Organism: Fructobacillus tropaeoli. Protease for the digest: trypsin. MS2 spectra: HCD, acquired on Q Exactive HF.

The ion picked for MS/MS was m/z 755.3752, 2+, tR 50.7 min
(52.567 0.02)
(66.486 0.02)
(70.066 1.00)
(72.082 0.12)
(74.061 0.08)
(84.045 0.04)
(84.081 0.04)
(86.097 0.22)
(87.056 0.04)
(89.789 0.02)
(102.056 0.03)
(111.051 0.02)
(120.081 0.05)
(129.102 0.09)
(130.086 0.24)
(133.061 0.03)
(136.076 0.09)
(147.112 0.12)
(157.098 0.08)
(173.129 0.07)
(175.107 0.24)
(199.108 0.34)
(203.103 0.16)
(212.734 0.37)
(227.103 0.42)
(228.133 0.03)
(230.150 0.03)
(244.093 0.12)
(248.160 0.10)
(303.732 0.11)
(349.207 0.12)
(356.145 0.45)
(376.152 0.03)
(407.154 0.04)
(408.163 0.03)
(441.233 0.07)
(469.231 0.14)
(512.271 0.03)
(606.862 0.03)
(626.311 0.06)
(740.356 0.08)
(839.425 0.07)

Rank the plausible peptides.
TTPEEIVNNYTTK, 99%

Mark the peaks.
y1 (147.112), y2 (248.160), y3 (349.207), y4 (512.271), y5 (626.311), y6 (740.356), y7 (839.425), b2 (203.103), y1-H2O (129.102), y1-NH3 (130.086), y2-H2O (230.150), a1 (74.061), a2 (175.107), internal TP (199.108), internal PE (227.103), internal PEE (356.145), internal PEEI (469.231), immonium P (70.066), immonium V (72.082), immonium E-H2O (84.045), immonium K-NH3 (84.081), immonium L/I (86.097), immonium N (87.056), immonium E (102.056), immonium Y (136.076)